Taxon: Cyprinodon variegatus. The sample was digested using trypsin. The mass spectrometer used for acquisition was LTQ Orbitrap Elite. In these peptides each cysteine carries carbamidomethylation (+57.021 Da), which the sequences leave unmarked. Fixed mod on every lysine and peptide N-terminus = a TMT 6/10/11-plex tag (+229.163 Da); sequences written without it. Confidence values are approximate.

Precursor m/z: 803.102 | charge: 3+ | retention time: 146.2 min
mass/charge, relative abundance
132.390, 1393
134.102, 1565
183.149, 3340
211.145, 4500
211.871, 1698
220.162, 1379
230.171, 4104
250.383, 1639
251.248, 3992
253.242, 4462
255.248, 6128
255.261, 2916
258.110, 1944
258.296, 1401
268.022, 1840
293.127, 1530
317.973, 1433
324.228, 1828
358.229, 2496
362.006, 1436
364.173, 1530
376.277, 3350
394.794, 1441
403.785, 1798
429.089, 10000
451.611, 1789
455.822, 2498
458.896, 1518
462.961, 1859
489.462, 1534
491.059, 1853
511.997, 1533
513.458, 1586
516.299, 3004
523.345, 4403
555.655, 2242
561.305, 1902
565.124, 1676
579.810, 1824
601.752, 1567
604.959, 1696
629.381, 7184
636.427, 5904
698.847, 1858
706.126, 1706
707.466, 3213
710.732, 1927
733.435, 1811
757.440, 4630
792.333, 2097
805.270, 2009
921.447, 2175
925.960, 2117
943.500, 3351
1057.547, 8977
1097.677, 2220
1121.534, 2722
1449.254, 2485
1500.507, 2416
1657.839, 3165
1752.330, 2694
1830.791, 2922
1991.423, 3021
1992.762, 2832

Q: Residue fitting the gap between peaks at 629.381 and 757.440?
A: Gap 128.059: glutamine (Q), residue mass 128.059.

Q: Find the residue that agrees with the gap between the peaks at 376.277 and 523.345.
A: The residue matching the gap of 147.068 is phenylalanine (F), residue mass 147.068.

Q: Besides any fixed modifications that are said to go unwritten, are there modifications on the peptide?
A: Negative.

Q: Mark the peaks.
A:
  230.17 tag ion
  358.23 b1
  376.28 y1
  516.30 b3
  523.35 y2
  629.38 b4
  636.43 y3
  707.47 y4
  757.44 b5
  943.50 b7
  1057.55 b8

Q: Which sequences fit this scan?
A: QTGIQEGNIESDAQALFK, probability 99%